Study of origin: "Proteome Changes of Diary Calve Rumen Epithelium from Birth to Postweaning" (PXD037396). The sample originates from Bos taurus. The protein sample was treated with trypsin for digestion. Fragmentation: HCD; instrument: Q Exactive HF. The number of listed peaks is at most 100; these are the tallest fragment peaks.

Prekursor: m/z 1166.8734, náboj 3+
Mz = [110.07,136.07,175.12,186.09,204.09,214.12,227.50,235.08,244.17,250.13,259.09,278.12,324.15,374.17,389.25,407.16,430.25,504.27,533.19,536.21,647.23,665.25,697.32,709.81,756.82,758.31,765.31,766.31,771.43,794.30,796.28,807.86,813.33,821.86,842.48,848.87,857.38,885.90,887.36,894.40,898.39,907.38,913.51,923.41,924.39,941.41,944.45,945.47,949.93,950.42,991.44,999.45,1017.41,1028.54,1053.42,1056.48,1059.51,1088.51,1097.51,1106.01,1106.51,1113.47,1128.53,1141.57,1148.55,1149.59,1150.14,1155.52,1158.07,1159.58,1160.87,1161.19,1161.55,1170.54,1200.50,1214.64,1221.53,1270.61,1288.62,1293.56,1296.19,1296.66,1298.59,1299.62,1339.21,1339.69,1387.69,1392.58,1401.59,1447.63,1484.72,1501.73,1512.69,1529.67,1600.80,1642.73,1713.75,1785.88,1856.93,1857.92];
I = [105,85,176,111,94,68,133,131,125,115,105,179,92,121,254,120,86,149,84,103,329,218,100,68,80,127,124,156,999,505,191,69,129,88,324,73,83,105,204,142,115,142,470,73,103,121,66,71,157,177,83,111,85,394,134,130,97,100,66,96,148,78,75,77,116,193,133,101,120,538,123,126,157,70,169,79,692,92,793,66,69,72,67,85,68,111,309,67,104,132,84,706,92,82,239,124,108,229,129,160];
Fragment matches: y1 (175.12); y3 (389.25); y4 (504.27); y7 (771.43); y8 (842.48); y9 (913.51); y10 (1028.54); y11 (1159.58); y12 (1288.62); y13 (1387.69); y14 (1501.73); y15 (1600.80); y17 (1785.88); y18 (1856.93); b2 (278.12); b3 (407.16); b3^2+ (204.09); b4 (536.21); b5 (665.25); b6 (796.28); b7 (924.39); b8 (1053.42); b9 (1200.50); b11 (1401.59); b12^2+ (765.31); b13 (1642.73); b13^2+ (821.86); b14 (1713.75); b14^2+ (857.38); b15^2+ (885.90); b16^2+ (949.93); b17^2+ (999.45); b18^2+ (1056.48); b19^2+ (1106.01); b20^2+ (1170.54); b22^2+ (1293.56); y11-18 (1141.57); y12-18 (1270.61); y14-17 (1484.72); b7-17 (907.38); b12-17^2+ (756.82); b14-17^2+ (848.87); b16-17^2+ (941.41); b19-17^2+ (1097.51); b20-18^2+ (1161.55); a2 (250.13); precursor-18^3+ (1160.87); precursor-17^3+ (1161.19); internal GQ (186.09); internal VN (214.12); internal EE (259.09); immonium H (110.07); b19^2+ iso1 (1106.51); y18 iso1 (1857.92)
What it could be:
1. (+26)-NHEEEMKEFSNQLAGQVNVEMDAAPAVDLTR (confidence 0.75)